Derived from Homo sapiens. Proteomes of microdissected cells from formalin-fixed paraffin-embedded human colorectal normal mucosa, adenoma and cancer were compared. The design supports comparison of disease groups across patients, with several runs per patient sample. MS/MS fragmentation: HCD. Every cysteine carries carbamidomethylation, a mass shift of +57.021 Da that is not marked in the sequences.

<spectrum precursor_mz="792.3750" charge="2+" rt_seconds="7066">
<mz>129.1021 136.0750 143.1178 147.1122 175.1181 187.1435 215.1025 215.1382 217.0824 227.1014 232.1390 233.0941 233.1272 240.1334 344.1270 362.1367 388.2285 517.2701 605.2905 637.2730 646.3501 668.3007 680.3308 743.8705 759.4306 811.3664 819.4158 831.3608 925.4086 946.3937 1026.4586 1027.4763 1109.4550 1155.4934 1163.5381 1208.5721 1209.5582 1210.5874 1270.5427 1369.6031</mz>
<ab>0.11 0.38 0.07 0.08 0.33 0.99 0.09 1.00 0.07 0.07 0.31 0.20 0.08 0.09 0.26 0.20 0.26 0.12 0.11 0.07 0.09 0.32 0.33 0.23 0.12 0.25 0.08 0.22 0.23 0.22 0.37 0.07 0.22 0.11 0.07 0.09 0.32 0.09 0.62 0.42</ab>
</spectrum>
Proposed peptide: TLVDETNMYEGVGR, probability 99%
Mods: none
Formula: C66H106N18O25S
Protein: Prefoldin subunit 1 (PFDN1, O60925)
Location: 53-66
Protein's organism: Homo sapiens
Precursor neutral mass: 1582.735 Da
Peak annotations: b2 = 215.1382 | a2 = 187.1435 | y11 = 1270.5427 | y12 = 1369.6031 | immonium Y = 136.0750 | y9 = 1026.4586 | y1 = 175.1181 | y6 = 680.3308 | y2 = 232.1390 | y4 = 388.2285 | y7 = 811.3664 | y8 = 925.4086 | y5 = 517.2701 | y10 = 1155.4934 | VD internal = 215.1025